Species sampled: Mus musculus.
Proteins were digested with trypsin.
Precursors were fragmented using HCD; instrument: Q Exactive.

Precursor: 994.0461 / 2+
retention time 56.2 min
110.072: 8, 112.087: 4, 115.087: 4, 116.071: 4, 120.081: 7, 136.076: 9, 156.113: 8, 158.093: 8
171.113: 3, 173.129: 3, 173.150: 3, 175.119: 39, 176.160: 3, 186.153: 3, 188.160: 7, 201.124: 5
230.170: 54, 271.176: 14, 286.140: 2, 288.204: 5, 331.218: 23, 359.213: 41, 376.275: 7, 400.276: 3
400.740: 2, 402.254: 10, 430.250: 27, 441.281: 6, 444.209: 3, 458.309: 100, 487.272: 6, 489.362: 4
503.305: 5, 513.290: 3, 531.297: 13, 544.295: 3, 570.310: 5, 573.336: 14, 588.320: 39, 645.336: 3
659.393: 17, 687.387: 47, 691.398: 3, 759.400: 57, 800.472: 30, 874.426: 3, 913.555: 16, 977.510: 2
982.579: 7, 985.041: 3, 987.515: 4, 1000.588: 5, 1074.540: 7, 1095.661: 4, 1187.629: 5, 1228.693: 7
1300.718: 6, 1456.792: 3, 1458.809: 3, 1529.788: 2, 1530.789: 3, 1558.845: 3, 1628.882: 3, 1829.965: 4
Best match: [TMT6plex]-EATGVLLSIDGEDGIIR
Assignment confidence: 0.99
Alternative assignments: n/a
PTMs: a TMT 6/10/11-plex tag on the N-terminus | Cleavages seen: 14 of 16 | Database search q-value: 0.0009 | Species: Mus musculus | Precursor neutral mass: 1986.078 Da
Fragment annotation:
mz,ion
458.309,y4
759.400,y7
230.170,tag ion
687.387,b5
359.213,b1
588.320,b4
175.119,y1
800.472,b6
430.250,b2
331.218,a1
659.393,a5
913.555,b7
271.176,y2-NH3
573.336,y5
531.297,b3
402.254,a2
158.093,y1-NH3
1228.693,b10
1074.540,y10
982.579,b8-H2O
1300.718,y12
441.281,y4-NH3
1000.588,b8
288.204,y2
201.124,int. LS
570.310,b4-H2O
1187.629,y11
503.305,a3
987.515,y9
112.087,immonium R-NH3
1095.661,b9-H2O
513.290,b3-H2O
1456.792,y14
874.426,y8
1530.789,b13 M+1
985.041,precursor-H2O++
171.113,int. GI
1628.882,y16
173.129,int. LS-CO
286.140,int. IDG
1529.788,b13